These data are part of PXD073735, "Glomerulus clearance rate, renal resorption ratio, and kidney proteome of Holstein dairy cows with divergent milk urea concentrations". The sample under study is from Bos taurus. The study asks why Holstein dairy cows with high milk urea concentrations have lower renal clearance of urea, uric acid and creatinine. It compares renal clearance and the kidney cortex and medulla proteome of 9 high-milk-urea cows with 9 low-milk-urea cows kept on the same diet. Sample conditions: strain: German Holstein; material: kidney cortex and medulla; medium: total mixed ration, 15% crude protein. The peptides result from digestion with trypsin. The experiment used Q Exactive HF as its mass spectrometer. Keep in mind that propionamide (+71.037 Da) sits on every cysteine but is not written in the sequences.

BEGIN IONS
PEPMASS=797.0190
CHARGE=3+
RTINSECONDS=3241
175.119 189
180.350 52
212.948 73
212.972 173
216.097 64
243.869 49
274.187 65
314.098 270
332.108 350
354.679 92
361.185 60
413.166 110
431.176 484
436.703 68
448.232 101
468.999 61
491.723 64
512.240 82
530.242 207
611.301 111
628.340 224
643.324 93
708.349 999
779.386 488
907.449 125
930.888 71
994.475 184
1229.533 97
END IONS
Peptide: DSEVVLCGGTESM[+15.9949]SQAPYCVR (0.99)
Chemical formula: C97H157N27O37S3 | Mass error: -1.8 ppm | Matched intensity: 80% | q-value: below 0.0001 | Source protein: 3-ketoacyl-CoA thiolase, mitochondrial (ACAA2, Q3T0R7) | Protein positions: 110-130 | Taxon: Bos taurus
Annotated peaks: y(1) +R = 175.119; y(2) +V = 274.187; y(3) +C = 448.232; y(4) +Y = 611.301; y(5) +P = 708.349; y(5)^2+ = 354.679; y(6) +A = 779.386; y(7) +Q = 907.449; y(8) +S = 994.475; b(3) +DSE = 332.108; b(4) +V = 431.176; b(5) +V = 530.242; b(6) +L = 643.324; b(3)-18 = 314.098; b(4)-18 = 413.166; b(5)-18 = 512.240; int(SQ) = 216.097